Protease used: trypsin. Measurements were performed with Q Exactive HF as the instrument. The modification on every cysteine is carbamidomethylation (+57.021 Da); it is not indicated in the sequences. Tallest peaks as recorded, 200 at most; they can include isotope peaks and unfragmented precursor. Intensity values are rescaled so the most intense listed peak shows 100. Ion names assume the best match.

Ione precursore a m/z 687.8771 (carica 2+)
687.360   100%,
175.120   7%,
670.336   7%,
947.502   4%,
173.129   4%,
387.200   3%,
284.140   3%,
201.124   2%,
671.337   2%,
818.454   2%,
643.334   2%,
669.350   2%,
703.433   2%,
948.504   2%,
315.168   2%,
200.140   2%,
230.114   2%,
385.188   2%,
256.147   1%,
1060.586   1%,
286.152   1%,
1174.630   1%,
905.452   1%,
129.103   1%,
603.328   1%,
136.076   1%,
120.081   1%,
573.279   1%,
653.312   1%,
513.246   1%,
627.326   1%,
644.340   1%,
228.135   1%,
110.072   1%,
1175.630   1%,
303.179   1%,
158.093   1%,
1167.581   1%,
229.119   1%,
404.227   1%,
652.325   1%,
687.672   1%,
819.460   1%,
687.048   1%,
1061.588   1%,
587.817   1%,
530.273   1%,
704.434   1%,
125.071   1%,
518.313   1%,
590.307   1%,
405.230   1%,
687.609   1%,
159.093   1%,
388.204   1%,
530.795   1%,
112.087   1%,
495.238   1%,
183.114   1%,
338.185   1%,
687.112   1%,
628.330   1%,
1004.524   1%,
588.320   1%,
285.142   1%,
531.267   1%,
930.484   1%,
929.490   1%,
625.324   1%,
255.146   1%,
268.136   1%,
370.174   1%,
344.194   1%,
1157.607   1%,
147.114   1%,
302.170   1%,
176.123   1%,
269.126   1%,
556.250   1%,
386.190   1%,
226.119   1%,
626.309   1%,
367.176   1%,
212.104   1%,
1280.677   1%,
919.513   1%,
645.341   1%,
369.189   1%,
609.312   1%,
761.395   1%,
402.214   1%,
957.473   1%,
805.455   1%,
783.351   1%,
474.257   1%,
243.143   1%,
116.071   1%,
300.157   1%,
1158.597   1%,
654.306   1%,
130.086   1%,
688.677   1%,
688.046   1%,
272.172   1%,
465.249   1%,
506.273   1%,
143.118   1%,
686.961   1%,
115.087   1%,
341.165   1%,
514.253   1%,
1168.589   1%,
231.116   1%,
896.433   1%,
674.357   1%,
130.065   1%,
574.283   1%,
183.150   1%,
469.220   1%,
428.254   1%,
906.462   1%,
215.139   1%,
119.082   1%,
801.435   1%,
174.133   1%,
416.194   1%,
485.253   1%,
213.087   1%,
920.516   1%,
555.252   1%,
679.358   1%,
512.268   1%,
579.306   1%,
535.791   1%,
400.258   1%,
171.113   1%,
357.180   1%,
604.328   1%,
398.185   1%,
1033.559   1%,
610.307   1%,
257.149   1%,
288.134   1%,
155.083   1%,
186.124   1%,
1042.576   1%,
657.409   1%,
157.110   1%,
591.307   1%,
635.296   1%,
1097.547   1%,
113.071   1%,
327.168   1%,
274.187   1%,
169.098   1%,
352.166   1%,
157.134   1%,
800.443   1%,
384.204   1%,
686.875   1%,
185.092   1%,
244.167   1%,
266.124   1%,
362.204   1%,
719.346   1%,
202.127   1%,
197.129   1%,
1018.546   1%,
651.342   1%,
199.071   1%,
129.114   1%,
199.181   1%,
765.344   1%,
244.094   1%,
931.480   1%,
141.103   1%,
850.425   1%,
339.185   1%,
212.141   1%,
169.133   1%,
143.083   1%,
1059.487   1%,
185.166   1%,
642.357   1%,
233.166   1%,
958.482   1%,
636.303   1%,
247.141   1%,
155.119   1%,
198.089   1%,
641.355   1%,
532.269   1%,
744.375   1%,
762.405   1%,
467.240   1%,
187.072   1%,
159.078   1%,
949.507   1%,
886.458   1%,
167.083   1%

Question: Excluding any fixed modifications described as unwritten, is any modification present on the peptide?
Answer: Modifications to report: none.

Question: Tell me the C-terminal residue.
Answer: Arginine, i.e. R.

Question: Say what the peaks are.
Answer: 175.120 [y1] | 274.187 [y2] | 518.313 [y4] | 703.433 [y6] | 818.454 [y7] | 947.502 [y8] | 474.257 [y8++] | 1060.586 [y9] | 530.795 [y9++] | 1174.630 [y10] | 587.817 [y10++] | 201.124 [b2] | 315.168 [b3] | 428.254 [b4] | 157.110 [y1-H2O] | 158.093 [y1-NH3] | 800.443 [y7-H2O] | 801.435 [y7-NH3] | 929.490 [y8-H2O] | 930.484 [y8-NH3] | 465.249 [y8-H2O++] | 1042.576 [y9-H2O] | 1157.607 [y10-NH3] | 579.306 [y10-NH3++] | 183.114 [b2-H2O] | 654.306 [b6-H2O] | 173.129 [a2] | 400.258 [a4] | 679.358 [prec-NH3++] | 357.180 [int NIE] | 112.087 [immonium R-NH3] | 129.114 [immonium R] | 174.133 [a2 iso1] | 176.123 [y1 iso1] | 202.127 [b2 iso1] | 588.320 [y10++ iso1] | 704.434 [y6 iso1] | 819.460 [y7 iso1] | 931.480 [y8-NH3 iso1] | 948.504 [y8 iso1] | 949.507 [y8 iso2] | 1061.588 [y9 iso1] | 1175.630 [y10 iso1]

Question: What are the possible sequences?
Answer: SLNIEDGKLMVR 0.99